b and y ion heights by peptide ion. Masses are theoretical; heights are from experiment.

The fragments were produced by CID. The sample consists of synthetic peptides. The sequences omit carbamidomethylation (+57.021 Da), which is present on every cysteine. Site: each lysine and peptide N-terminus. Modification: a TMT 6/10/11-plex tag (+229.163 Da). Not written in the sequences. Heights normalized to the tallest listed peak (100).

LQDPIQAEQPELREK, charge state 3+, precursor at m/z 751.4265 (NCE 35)
343.254	6	b1
376.276	5	y1
387.755	12	y4²⁺
471.313	7	b2
500.803	5	y6²⁺
505.318	5	y2
564.832	28	y7²⁺
586.340	78	b3
629.354	2	y8²⁺
661.419	2	y3
664.872	4	y9²⁺
683.393	4	b4
728.901	4	y10²⁺
774.503	3	y4
785.444	2	y11²⁺
796.477	7	b5
833.970	100	y12²⁺
874.481	2	b13²⁺
891.483	4	y13²⁺
924.535	6	b6
939.002	4	b14²⁺
955.513	13	y14²⁺
995.572	3	b7
1000.599	11	y6
1124.615	17	b8
1128.657	3	y7
1252.673	3	b9
1257.700	2	y8
1328.737	3	y9
1456.796	1	y10
1478.769	2	b11

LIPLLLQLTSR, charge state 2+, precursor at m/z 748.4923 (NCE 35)
343.254	100	b1
363.199	5	y3
456.338	88	b2
476.283	22	y4
520.827	5	y9²⁺
604.341	8	y5
666.475	8	b4
779.559	22	b5
892.643	20	b6
1020.702	8	b7
1040.646	40	y9
1153.730	15	y10

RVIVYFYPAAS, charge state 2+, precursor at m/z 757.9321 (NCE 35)
248.124	2	y3
345.177	12	y4
386.271	2	b1
430.781	2	b5²⁺
485.340	1	b2
504.316	13	b6²⁺
508.240	5	y5
585.847	19	b7²⁺
598.424	4	b3
634.374	24	b8²⁺
655.309	6	y6
669.892	74	b9²⁺
697.492	10	b4
705.411	100	b10²⁺
818.372	1	y7
860.556	7	b5
1007.624	14	b6
1170.687	39	b7
1338.777	2	b9

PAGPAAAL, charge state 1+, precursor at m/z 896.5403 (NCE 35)
345.213	3	y4
398.260	25	b2
442.266	3	y5
455.282	27	b3
499.287	2	y6
552.334	3	b4
623.371	50	b5
694.409	100	b6
765.446	92	b7

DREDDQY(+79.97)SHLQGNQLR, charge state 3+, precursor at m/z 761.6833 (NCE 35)
251.153	6	b2²⁺
288.203	4	y2
315.674	5	b3²⁺
345.197	20	b1
373.188	57	b4²⁺
414.738	1	y7²⁺
416.262	6	y3
430.701	100	b5²⁺
483.267	13	y8²⁺
494.730	16	b6²⁺
501.298	6	b2
526.783	5	y9²⁺
530.305	8	y4
587.326	60	y5
616.245	28	b7²⁺
630.341	9	b3
648.298	10	y10²⁺
659.761	19	b8²⁺
712.328	27	y11²⁺
715.385	93	y6
728.291	34	b9²⁺
745.368	44	b4
769.841	17	y12²⁺
784.833	25	b10²⁺
827.354	10	y13²⁺
828.469	75	y7
848.862	33	b11²⁺
860.395	43	b5
877.373	3	b12²⁺
891.876	3	y14²⁺
934.394	5	b13²⁺
965.528	23	y8
969.926	34	y15²⁺
988.453	6	b6
998.423	15	b14²⁺
1052.560	22	y9
1054.965	18	b15²⁺
1231.483	5	b7
1295.589	5	y10
1318.515	4	b8
1423.648	10	y11
1538.675	13	y12

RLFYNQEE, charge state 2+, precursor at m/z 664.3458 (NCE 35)
386.271	6	b1
405.162	2	y3
462.269	16	b5²⁺
499.355	2	b2
519.205	2	y4
526.298	33	b6²⁺
590.819	100	b7²⁺
646.424	18	b3
682.268	1	y5
809.487	7	b4
923.530	8	b5
942.420	1	y7
1051.589	6	b6
1180.631	2	b7

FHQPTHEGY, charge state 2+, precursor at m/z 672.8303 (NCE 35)
239.103	1	y2
253.106	1	y4²⁺
303.630	1	y5²⁺
352.156	1	y6²⁺
368.145	2	y3
370.208	1	b4²⁺
377.239	5	b1
416.185	2	y7²⁺
420.732	4	b5²⁺
484.715	3	y8²⁺
489.261	30	b6²⁺
505.204	17	y4
514.298	21	b2
553.783	100	b7²⁺
582.293	75	b8²⁺
606.252	5	y5
642.356	78	b3
703.305	38	y6
739.409	3	b4
831.363	3	y7
840.457	24	b5
968.422	5	y8
977.515	10	b6

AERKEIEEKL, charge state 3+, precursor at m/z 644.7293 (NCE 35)
301.207	10	b1
430.250	29	b2
430.768	10	y5²⁺
472.308	33	b4²⁺
489.360	57	y2
536.829	100	b5²⁺
586.351	67	b3
593.371	100	b6²⁺
618.402	67	y3
657.893	86	b7²⁺
673.918	33	y7²⁺
722.414	90	b8²⁺
747.445	29	y4
751.969	52	y8²⁺
816.490	14	y9²⁺
860.529	57	y5
989.572	10	y6